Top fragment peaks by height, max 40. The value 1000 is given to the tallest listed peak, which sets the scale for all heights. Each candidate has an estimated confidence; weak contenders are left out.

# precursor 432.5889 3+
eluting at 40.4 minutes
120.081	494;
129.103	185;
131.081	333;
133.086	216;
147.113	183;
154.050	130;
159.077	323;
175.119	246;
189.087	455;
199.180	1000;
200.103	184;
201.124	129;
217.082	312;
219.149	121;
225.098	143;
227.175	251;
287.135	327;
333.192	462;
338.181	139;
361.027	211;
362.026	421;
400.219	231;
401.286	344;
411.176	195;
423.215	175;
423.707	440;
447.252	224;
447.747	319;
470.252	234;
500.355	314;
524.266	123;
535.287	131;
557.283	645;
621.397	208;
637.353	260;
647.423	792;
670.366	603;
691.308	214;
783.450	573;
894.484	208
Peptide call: ILSAQLISHWK, 0.99
Modified residues: none; Elemental formula: C61H98N16O15; Monoisotopic mass: 1294.7398 Da; Share of listed intensity explained: 47%; Backbone bonds with an ion: 7 of 10; Peptide ends: one end was not made by the enzyme; Stretches of unproven order: S3-Q5
Annotation: 199.180 a2, 557.283 y4, 670.366 y5, 783.450 y6, 333.192 y2, 287.135 SAQ internal, 447.747 y7-NH3++, 227.175 b2, 470.252 y3, 400.219 LSAQ internal, 447.252 y7-H2O++, 894.484 y7-NH3, 411.176 SHW internal, 129.103 y1-H2O, 147.113 y1, 338.181 ISH internal, 535.287 y9++

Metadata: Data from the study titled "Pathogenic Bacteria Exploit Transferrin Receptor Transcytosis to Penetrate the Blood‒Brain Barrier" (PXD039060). Source organism: Homo sapiens. Experimental condition: strain: HBMEC (human brain microvascular endothelial cells). Digestion protease: trypsin. These are HCD spectra acquired on Q Exactive HF.